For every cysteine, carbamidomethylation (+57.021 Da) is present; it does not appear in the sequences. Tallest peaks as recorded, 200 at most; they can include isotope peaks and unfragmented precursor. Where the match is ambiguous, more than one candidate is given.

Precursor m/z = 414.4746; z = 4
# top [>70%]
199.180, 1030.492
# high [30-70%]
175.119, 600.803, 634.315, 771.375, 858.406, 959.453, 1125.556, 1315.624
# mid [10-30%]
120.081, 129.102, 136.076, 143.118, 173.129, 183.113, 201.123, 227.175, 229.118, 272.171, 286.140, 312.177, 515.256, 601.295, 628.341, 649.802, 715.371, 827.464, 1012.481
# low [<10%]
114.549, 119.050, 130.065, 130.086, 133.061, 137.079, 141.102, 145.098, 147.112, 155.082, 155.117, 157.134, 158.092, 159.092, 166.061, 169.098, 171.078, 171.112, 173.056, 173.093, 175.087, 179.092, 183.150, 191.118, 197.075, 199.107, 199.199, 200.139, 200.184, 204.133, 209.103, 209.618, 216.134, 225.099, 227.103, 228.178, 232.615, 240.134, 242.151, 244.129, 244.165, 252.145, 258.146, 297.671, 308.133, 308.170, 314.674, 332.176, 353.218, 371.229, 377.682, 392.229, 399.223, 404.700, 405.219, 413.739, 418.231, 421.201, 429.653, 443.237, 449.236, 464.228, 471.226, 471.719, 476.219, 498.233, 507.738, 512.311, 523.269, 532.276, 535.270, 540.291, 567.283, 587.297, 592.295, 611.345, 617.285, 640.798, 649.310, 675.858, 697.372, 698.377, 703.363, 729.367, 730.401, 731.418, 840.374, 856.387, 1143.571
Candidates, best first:
1. LLLDGIATSHANHHR	99%
Modifications: none; Monoisotopic mass: 1653.8699 Da; Error: -0.4 ppm; Matched intensity: 66%; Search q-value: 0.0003; Protein: Endophilin-B1 (NEMVEDRAFT_v1g169360, A7SDK8); Taxon: Nematostella vectensis; Neutral mass: 1653.869 Da; Order taken from the database: A11-N12
Identified fragments: 143.118 internal GI-CO, 145.098 internal AT-CO, 155.082 internal AT-H2O, 158.092 y1-NH3, 171.112 internal GI, 173.056 internal DG, 173.093 internal AT, 175.119 y1, 199.180 a2, 200.184 a2 isotope, 201.123 internal LD-CO, 209.103 internal HA, 225.099 internal SH, 227.175 b2, 228.178 b2 isotope, 229.118 internal LD, 242.151 internal GIA, 286.140 internal LDG, 312.177 y2, 399.223 internal LLDG, 449.236 y3, 471.226 y8-H2O++, 471.719 y8-NH3++, 512.311 b5, 592.295 y11-NH3++, 600.803 y11++, 617.285 y5-NH3, 634.315 y5, 649.310 y12-H2O++, 649.802 y12-NH3++, 771.375 y6, 858.406 y7, 959.453 y8, 1012.481 y9-H2O, 1030.492 y9, 1125.556 y10-H2O, 1143.571 y10, 1315.624 y12

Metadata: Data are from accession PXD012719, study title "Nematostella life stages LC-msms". Biological source: Nematostella vectensis. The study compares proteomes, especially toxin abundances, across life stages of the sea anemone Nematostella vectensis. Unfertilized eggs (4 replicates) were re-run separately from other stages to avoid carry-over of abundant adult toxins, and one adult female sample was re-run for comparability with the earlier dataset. The proteins underwent trypsin digestion. The instrument in this experiment was Q Exactive. The peak lists were processed by MaxQuant, which moves fragments of known charge to their 1+ m/z.